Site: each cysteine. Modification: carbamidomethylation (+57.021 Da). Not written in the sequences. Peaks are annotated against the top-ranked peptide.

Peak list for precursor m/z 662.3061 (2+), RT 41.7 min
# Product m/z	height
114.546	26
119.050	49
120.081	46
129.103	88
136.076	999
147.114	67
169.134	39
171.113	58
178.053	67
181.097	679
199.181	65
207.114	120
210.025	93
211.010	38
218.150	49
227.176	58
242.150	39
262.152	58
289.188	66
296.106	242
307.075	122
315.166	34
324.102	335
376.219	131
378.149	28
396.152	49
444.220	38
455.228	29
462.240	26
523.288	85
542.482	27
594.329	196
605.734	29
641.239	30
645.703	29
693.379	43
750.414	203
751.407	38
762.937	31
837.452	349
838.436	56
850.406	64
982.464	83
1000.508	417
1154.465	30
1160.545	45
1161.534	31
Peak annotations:
y1 147.114
y2 218.150
y3 289.188
y4 376.219
y5 523.288
y6 594.329
y8 750.414
y9 837.452
y10 1000.508
y11 1160.545
b2 324.102
y1-H2O 129.103
a2 296.106
int(VA) 171.113
int(SGVA) 315.166
immonium F 120.081
immonium Y 136.076
Assignment: YCYSGVAFSAAK (0.99)
Modified residues: only the fixed ones
Calculated mass: 1322.5965 Da
Intensity explained: 62%
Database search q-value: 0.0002
Residues whose order the peaks leave open: G5-V6

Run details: Digestion: trypsin. The instrument in this experiment was Q Exactive; ions were fragmented by HCD.